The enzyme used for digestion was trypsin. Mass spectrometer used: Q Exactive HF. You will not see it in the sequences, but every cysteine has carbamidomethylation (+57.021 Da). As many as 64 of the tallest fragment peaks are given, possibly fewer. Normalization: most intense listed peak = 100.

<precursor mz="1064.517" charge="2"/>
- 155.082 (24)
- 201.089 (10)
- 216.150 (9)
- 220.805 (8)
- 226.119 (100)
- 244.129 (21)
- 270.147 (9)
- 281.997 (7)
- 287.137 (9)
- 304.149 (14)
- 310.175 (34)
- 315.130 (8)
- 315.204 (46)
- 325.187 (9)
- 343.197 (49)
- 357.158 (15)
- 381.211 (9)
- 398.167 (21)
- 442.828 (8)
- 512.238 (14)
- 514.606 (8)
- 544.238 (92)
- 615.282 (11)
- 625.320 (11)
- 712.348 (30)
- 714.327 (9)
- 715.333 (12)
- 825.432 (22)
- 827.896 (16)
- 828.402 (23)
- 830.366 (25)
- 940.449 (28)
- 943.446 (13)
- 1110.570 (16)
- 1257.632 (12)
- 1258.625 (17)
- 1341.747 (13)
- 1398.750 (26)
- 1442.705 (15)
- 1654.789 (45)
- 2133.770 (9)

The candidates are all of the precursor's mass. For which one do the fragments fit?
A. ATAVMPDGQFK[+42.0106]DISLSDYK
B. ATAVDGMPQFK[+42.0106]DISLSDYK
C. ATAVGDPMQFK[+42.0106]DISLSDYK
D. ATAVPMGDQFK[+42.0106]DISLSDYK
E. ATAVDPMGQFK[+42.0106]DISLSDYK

Result: A, ATAVMPDGQFK[+42.0106]DISLSDYK.

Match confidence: 99%
Peaks accounted for: 226.119 [b3-H2O], 343.197 [b4], 315.204 [a4], 1654.789 [y14], 310.175 [y2], 712.348 [y6], 940.449 [y8], 155.082 [b2-H2O], 828.402 [y14++ isotope], 825.432 [y7], 398.167 [int. PDGQ], 244.129 [b3], 1258.625 [y10 isotope], 1110.570 [y9], 827.896 [y14++], 1442.705 [y12], 512.238 [y4], 1257.632 [y10], 715.333 [int. PDGQFK[+42.0106]], 625.320 [y5], 325.187 [b4-H2O]